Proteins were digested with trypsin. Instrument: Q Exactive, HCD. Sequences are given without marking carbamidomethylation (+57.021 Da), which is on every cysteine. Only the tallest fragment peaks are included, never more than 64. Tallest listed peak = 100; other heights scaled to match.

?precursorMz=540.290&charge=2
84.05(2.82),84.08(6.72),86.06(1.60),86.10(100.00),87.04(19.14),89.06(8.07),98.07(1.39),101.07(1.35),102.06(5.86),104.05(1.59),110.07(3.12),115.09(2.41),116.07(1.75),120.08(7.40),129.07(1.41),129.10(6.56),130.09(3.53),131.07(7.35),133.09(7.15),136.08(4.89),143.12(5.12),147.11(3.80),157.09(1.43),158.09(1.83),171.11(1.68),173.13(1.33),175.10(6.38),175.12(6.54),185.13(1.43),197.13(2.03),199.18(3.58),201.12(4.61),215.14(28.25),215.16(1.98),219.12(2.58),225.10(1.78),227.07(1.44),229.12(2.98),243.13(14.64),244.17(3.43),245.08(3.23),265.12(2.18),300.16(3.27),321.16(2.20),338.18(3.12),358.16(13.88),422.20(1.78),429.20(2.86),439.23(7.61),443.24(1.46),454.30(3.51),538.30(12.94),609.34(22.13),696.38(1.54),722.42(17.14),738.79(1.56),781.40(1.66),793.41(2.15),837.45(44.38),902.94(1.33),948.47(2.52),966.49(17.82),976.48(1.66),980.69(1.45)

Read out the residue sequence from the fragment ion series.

Since the precursor at m/z 540.290 has charge 2+, its neutral mass is 1078.565 Da.

Beginning at water plus a proton (19.018), read the y ions from the C-terminus:
y1 175.12: +156.10 = R
y2 338.18: +163.06 = Y
y3 439.23: +101.05 = T
y4 538.30: +99.07 = V
y5 609.34: +71.04 = A
y6 722.42: +113.08 = L/I
y7 837.45: +115.03 = D
y8 966.49: +129.04 = E
Step from the final y ion to the whole peptide (MH+): 113.08 = L/I

The b series is read from the N-terminus and starts from a proton (1.007):
b2 243.13: +242.12 = possibly E + L/I, or K + N
b3 358.16: +115.03 = D

The spectrum matches IEDLAVTYR, whose calculated mass is 1078.566 Da. Note that the steps do not separate L from I.

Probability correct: 99%
Peak identities: E-H2O immonium 84.05 | L/I immonium 86.10 | E immonium 102.06 | Y immonium 136.08 | internal AV-CO 143.12 | y1-NH3 158.09 | internal AV 171.11 | internal VT-CO 173.13 | y1 175.12 | internal LA 185.13 | internal VT 201.12 | a2 215.14 | internal ED-H2O 227.07 | internal DL 229.12 | b2 243.13 | internal ED 245.08 | internal TY 265.12 | internal DLA 300.16 | y2-NH3 321.16 | y2 338.18 | b3 358.16 | y3-NH3 422.20 | internal EDLA 429.20 | y3 439.23 | y4 538.30 | y5 609.34 | y6 722.42 | y7 837.45 | y8-H2O 948.47 | y8 966.49